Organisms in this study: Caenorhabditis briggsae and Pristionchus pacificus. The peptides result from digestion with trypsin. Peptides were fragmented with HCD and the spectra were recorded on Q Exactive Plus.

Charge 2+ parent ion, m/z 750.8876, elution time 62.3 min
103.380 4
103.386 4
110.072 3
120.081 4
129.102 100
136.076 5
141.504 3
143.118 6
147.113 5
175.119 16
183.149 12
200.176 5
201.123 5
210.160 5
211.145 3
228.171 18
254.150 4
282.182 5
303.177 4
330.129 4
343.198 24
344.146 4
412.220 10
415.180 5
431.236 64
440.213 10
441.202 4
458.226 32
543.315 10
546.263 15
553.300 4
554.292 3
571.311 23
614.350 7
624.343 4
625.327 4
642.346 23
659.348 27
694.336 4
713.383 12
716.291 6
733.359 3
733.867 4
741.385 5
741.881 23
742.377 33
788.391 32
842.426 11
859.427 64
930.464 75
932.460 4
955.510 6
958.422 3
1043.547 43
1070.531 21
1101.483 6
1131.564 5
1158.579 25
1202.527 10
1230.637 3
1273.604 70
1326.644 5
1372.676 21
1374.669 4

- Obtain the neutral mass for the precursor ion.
  1499.761 Da, obtained as 2 × (m/z − 1.00728).

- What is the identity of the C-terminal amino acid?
  R, that is, arginine.

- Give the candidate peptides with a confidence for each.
  KVDDLAAELDGAQR
Match confidence: secure, 99%

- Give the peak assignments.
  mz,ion
175.119,y1
200.176,a2
210.160,b2-H2O
211.145,b2-NH3
228.171,b2
303.177,y2
330.129,int VDD
343.198,b3
344.146,int DDL
415.180,int DDLA
431.236,y4
440.213,b4-H2O
441.202,b4-NH3
458.226,b4
543.315,a5
546.263,y5
553.300,b5-H2O
571.311,b5
614.350,a6
642.346,b6
659.348,y6
713.383,b7
741.881,p-H2O++
742.377,p-NH3++
788.391,y7
842.426,b8
859.427,y8
930.464,y9
955.510,b9
1043.547,y10
1070.531,b10
1158.579,y11
1273.604,y12
1326.644,b13
1372.676,y13